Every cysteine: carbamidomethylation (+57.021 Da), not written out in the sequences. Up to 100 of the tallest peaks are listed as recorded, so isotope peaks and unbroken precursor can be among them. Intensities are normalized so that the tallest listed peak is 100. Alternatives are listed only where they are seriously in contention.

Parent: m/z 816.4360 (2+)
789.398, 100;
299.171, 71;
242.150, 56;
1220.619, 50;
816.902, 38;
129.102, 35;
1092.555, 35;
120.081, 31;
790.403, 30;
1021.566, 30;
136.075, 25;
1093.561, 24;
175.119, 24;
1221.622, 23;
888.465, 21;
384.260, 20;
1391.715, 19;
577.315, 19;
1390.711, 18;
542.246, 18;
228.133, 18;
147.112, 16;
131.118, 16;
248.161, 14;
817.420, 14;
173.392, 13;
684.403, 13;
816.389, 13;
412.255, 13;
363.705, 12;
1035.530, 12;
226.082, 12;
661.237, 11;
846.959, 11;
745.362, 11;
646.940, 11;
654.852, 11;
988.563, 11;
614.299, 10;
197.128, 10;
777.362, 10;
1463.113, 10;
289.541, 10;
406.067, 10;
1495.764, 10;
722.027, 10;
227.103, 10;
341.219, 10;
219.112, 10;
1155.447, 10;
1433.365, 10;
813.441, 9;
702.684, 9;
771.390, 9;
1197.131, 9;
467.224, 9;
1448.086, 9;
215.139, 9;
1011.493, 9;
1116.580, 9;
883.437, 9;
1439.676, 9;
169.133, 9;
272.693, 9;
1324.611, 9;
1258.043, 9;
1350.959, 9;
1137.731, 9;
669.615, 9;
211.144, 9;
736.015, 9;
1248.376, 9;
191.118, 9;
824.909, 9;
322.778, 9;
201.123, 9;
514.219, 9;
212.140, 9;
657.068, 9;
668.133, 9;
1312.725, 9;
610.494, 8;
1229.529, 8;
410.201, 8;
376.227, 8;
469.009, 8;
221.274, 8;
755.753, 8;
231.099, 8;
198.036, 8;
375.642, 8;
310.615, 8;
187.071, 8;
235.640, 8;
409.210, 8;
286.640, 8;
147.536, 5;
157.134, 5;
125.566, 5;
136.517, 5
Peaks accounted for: 120.08 immonium F, 129.10 y1-18, 147.11 y1, 228.13 int GIG, 242.15 b2, 248.16 y2, 299.17 b3, 384.26 a4, 412.26 b4, 542.25 int PDTLN[+0.9840], 577.32 y5, 771.39 y7-18, 789.40 y7, 790.40 y7 13C, 888.47 y8, 1035.53 y9, 1092.56 y10, 1093.56 y10 13C, 1220.62 y12, 1221.62 y12 13C, 1390.71 y14, 1391.72 y14 13C
Likeliest peptide: IQGIGAGFVPDTLN[+0.9840]TK
Confidence in the match: 0.95
Mods: deamidation on N14 | Molecular formula: C73H118N18O24 | Monoisotopic mass: 1630.8566 Da | Matched intensity: 45% | Neutral mass: 1630.857 Da | Stretches of unproven order: I1-Q2, G5-A6, P10-D11, T12-N14

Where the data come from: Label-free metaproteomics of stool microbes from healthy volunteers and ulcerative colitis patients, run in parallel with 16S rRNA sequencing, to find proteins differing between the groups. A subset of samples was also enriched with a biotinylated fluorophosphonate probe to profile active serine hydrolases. For digestion, trypsin was used. Mass spectrometer: Orbitrap Fusion. Fragmentation method: HCD.